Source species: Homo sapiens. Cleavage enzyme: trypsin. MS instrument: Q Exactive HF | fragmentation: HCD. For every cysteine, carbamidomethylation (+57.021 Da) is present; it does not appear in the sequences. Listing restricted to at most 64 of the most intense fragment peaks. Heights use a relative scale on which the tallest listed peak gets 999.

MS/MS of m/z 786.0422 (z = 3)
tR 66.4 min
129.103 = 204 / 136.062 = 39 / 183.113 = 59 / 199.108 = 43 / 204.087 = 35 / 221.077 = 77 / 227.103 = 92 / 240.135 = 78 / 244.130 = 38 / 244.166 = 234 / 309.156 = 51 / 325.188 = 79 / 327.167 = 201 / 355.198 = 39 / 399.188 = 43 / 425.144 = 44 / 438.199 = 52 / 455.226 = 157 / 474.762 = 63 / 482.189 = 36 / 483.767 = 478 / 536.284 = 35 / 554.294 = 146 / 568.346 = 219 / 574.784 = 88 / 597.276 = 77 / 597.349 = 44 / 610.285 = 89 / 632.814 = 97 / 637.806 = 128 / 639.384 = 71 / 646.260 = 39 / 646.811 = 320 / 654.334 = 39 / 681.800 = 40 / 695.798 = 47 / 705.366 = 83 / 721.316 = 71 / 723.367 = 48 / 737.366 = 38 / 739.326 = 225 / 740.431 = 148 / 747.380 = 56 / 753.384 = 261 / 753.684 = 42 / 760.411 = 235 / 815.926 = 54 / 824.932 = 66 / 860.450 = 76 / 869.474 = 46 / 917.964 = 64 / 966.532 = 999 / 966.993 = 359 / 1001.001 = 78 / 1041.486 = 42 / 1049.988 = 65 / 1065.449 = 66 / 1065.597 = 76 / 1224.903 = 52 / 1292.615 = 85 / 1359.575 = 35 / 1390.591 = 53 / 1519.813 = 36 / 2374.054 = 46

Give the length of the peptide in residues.
It has 22 residues.

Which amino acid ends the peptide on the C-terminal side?
Lysine [K].

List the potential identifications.
GSIS[Phospho]PDAEPNDKVPETAPVQPK
Assignment confidence: 0.99
Other possibilities: none in contention

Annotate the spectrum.
- 244.17: y2
- 568.35: y5
- 639.38: y6
- 740.43: y7
- 869.47: y8
- 966.53: y9
- 483.77: y9++
- 1065.60: y10
- 597.35: y11++
- 1519.81: y14
- 760.41: y14++
- 824.93: y15++
- 860.45: y16++
- 917.96: y17++
- 1049.99: y19++
- 425.14: b4
- 646.26: b12++
- 1390.59: b13
- 695.80: b13++
- 129.10: y1-H2O
- 355.20: y3-NH3
- 474.76: y9-H2O++
- 815.93: y15-H2O++
- 1001.00: y19-H3PO4++
- 1041.49: y19-NH3++
- 240.14: b3-H2O
- 327.17: b4-H3PO4
- 610.29: b7-H3PO4
- 739.33: b8-H3PO4
- 1065.45: b11-H3PO4
- 597.28: b12-H3PO4++
- 1292.62: b13-H3PO4
- 646.81: b13-H3PO4++
- 753.38: precursor-H3PO4+++
- 199.11: int(EP-CO)
- 227.10: int(EP)
- 244.13: int(DK)
- 325.19: int(PVQ)
- 399.19: int(PETA)
- 455.23: int(PNDK)
- 554.29: int(PNDKV)